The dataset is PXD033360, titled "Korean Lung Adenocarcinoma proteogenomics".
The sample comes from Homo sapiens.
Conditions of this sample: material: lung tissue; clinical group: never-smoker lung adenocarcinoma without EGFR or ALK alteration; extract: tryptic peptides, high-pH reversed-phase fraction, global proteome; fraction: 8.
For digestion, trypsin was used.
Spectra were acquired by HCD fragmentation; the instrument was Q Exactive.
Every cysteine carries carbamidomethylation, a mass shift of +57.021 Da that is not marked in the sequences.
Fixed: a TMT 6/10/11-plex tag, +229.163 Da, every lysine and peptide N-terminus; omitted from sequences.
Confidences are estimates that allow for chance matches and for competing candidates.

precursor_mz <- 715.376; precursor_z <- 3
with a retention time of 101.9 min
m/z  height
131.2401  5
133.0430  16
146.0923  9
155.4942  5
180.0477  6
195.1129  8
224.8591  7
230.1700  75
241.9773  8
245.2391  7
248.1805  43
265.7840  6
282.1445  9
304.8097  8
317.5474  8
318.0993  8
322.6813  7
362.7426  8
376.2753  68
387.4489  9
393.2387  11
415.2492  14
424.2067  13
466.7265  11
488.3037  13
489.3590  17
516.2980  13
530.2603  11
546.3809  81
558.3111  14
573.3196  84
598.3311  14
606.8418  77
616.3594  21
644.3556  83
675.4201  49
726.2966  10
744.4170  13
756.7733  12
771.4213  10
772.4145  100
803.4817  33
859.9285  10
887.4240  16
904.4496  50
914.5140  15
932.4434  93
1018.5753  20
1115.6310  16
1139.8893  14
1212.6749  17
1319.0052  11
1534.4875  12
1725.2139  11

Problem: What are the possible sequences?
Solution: ANTGAQCPPSQQEGLK
Confidence in the match: 0.99

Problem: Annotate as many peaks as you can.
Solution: immonium C(cam) (133.0430), internal-PP (195.1129), tag ion (230.1700), internal-PPS (282.1445), y1 (376.2753), y5-18^2 (393.2387), b2 (415.2492), a3 (488.3037), y2 (489.3590), b3 (516.2980), y3 (546.3809), y8^2 (558.3111), b4 (573.3196), y9-17^2 (598.3311), y9^2 (606.8418), a5 (616.3594), b5 (644.3556), y4 (675.4201), a6 (744.4170), b6 (772.4145), y5 (803.4817), a7 (904.4496), y6-17 (914.5140), b7 (932.4434), y7 (1018.5753), y8 (1115.6310), y9 (1212.6749)

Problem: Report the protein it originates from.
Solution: Collagen alpha-1(XVI) chain (COL16A1, Q07092), residues 22 to 37.

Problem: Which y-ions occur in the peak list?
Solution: y1, y2, y3, y4, y5, y7, y8 and y9.

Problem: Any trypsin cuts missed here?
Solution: Missed cleavages: none.

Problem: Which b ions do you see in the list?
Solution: b2, b3, b4, b5, b6 and b7.